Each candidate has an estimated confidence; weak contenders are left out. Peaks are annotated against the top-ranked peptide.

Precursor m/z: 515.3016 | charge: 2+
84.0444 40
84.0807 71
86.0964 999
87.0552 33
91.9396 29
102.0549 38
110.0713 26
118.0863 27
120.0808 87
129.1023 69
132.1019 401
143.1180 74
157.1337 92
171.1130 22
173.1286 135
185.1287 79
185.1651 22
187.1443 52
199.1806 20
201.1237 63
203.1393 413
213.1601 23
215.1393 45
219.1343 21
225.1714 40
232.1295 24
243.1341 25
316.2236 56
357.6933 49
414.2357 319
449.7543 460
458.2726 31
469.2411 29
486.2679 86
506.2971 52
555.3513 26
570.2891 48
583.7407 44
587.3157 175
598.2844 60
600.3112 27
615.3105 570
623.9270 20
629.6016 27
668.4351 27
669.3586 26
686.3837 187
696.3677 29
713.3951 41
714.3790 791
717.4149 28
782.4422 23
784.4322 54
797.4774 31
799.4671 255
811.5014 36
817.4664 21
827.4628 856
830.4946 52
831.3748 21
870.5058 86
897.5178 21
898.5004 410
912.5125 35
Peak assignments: [(84.04, "immonium E-H2O"), (86.10, "immonium L/I"), (102.05, "immonium E"), (132.10, "y(1)+"), (173.13, "internal LS-CO"), (185.13, "y(2)-H2O+"), (185.17, "internal VL-CO"), (201.12, "internal LS"), (203.14, "y(2)+"), (213.16, "internal VL"), (316.22, "y(3)+"), (357.69, "b(6)++"), (414.24, "b(7)++"), (449.75, "b(8)++"), (458.27, "a(4)+"), (469.24, "b(4)-NH3+"), (486.27, "b(4)+"), (506.30, "precursor-H2O++"), (587.32, "a(5)+"), (598.28, "b(5)-NH3+"), (615.31, "b(5)+"), (686.38, "a(6)+"), (696.37, "b(6)-H2O+"), (714.38, "b(6)+"), (799.47, "a(7)+"), (827.46, "b(7)+"), (870.51, "a(8)+"), (898.50, "b(8)+")]
Match: RLSEEVLAL
Match confidence: near certain, 99%
Explained intensity: 83% | Backbone bonds with an ion: 5 of 8 | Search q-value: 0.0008 | Taxon: Homo sapiens | Stretches of unproven order: R1-E4

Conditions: The sample material stems from Homo sapiens. The sample: run type: fraction series; strain: SK-N-MC expressing HLA-A*02:01; material: cells; health: Ewing sarcoma; treatment: interferon gamma; dose: 100 IU/mL; time: 24 h; extract: HLA class I peptides (bb7.2 immunoprecipitation); fraction: 4. The analysis was done without digesting the sample with a protease. Acquisition: HCD on Orbitrap Fusion.